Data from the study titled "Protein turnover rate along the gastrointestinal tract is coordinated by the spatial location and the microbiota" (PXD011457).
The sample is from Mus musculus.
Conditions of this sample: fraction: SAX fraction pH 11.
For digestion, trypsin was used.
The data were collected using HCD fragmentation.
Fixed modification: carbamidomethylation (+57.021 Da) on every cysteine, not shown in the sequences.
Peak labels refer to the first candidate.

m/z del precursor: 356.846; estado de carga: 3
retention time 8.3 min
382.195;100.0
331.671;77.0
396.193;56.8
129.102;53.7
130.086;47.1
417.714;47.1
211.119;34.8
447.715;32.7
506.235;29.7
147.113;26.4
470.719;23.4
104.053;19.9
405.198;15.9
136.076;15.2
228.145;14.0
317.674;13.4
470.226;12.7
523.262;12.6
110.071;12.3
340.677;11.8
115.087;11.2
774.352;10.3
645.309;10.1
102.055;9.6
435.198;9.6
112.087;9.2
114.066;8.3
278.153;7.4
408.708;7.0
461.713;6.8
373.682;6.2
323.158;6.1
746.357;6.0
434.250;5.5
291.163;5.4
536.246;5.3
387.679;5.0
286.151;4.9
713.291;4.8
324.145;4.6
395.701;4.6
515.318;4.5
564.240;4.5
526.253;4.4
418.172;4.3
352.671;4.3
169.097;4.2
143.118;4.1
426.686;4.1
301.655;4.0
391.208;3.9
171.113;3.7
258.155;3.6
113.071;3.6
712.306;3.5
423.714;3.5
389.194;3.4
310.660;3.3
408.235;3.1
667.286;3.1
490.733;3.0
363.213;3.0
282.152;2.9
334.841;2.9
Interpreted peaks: imm(E) = 102.055, imm(M) = 104.053, imm(R-NH3) = 112.087, y1-H2O = 129.102, y1-NH3 = 130.086, imm(Y) = 136.076, y1 = 147.113, b2-NH3 = 211.119, b2 = 228.145, internal RE-CO = 258.155, y2 = 278.153, y4++ = 282.152, internal RE = 286.151, b5-NH3++ = 323.158, b5++ = 331.671, a3 = 363.213, b6-NH3++ = 387.679, b3 = 391.208, b6++ = 396.193, internal RYD = 435.198, b7++ = 461.713, y7-NH3++ = 490.733, b4 = 506.235, internal YDRE = 564.240, b5-NH3 = 645.309, b6-NH3 = 774.352
Best match: ARYDREMK [0.99]
Mods: none | Elemental formula: C44H73N15O14S | Explained intensity: 53% | From protein: High mobility group protein B2 (Hmgb2, P30681) | Position in protein: 69-76 | Taxon: Mus musculus | Precursor neutral mass: 1067.516 Da | Stretches of unproven order: A1-R2